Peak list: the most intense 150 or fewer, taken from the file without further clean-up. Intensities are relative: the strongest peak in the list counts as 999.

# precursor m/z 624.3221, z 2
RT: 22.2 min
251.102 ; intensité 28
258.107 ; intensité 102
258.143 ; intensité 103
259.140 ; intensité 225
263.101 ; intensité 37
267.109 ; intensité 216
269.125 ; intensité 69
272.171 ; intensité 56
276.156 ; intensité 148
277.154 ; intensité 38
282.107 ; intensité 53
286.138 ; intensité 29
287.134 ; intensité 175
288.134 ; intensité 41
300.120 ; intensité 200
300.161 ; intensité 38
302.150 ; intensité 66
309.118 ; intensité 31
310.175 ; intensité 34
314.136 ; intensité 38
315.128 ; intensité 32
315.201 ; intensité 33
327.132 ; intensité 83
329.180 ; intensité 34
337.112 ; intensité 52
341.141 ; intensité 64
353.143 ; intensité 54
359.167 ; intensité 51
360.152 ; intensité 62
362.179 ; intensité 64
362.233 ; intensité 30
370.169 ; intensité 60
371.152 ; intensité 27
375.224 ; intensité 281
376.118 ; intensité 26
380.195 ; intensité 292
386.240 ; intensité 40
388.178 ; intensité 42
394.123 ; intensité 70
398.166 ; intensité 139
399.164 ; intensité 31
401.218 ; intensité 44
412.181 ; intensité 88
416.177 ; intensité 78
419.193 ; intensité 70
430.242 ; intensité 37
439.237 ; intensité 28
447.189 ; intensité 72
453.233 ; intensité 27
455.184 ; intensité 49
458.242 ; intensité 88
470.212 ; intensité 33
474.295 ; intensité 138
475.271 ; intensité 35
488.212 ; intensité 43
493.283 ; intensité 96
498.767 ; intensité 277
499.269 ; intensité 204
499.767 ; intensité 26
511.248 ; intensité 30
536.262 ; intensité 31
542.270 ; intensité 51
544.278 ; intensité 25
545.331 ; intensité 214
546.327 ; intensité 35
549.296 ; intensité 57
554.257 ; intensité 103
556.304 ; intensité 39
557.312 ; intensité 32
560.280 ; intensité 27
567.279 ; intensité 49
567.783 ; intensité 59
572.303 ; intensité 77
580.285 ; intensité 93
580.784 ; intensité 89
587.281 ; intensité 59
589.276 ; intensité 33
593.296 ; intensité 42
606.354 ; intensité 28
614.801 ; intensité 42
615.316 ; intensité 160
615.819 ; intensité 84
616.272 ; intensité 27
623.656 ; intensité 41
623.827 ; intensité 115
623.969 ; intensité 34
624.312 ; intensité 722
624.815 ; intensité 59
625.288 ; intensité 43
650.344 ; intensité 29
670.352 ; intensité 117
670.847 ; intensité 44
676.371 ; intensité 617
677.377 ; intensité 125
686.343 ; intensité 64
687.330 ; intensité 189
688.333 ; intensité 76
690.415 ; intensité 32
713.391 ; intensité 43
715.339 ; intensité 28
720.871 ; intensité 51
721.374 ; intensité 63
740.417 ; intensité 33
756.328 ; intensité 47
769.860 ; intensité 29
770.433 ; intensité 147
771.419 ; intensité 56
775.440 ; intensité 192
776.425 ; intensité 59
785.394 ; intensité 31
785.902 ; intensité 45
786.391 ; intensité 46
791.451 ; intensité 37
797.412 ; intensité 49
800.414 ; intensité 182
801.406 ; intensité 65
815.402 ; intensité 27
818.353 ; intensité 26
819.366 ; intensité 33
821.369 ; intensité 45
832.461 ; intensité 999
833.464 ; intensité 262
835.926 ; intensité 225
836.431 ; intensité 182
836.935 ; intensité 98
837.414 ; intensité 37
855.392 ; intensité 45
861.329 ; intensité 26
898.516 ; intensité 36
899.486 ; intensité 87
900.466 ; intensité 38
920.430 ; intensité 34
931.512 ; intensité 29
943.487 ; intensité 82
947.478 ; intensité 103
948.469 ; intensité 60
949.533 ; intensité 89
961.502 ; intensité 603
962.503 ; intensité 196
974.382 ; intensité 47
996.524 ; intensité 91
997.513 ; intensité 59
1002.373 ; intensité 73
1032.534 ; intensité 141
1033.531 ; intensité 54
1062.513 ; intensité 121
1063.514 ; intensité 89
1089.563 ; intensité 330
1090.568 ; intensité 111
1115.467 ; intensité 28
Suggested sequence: GTGAEGVMAVVEK, probability 90%
Mods: none
Calculated monoisotopic mass: 1246.6227 Da
Error: +5.5 ppm
Matched intensity: 41%
Bonds covered: 10 of 12
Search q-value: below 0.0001
Organism: Myxococcus xanthus
Identified fragments: {"258.11": "GAE internal", "258.14": "y(2)-H2O", "259.14": "a(4)", "269.13": "b(4)-H2O", "276.16": "y(2)", "286.14": "EGV internal", "287.13": "b(4)", "315.13": "GAEG internal", "375.22": "y(3)", "398.17": "b(5)-H2O", "416.18": "b(5)", "455.18": "b(6)-H2O", "474.30": "y(4)", "545.33": "y(5)", "554.26": "b(7)-H2O", "615.32": "precursor-H2O++", "615.82": "precursor-H2O++ iso1", "676.37": "y(6)", "677.38": "y(6) iso1", "756.33": "b(9)-H2O", "775.44": "y(7)", "832.46": "y(8)", "833.46": "y(8) iso1", "943.49": "y(9)-H2O", "961.50": "y(9)", "962.50": "y(9) iso1", "1032.53": "y(10)", "1033.53": "y(10) iso1", "1089.56": "y(11)", "1090.57": "y(11) iso1"}
Likely interfering peptide: SPDFLDADAAPK, charge 2, m/z 623.80; its peaks: b(3) 300.12, y(3) 315.20, y(4) 386.24, b(4) 447.19, y(6) 572.30, y(7) 687.33, y(8) 800.41, y(9) 947.48, y(10) 1062.51

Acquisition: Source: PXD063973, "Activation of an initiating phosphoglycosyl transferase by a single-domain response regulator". Derived from Myxococcus xanthus DK 1622. Digest: trypsin. The fragmentation method was HCD, and the measurements were made on Orbitrap Exploris 480.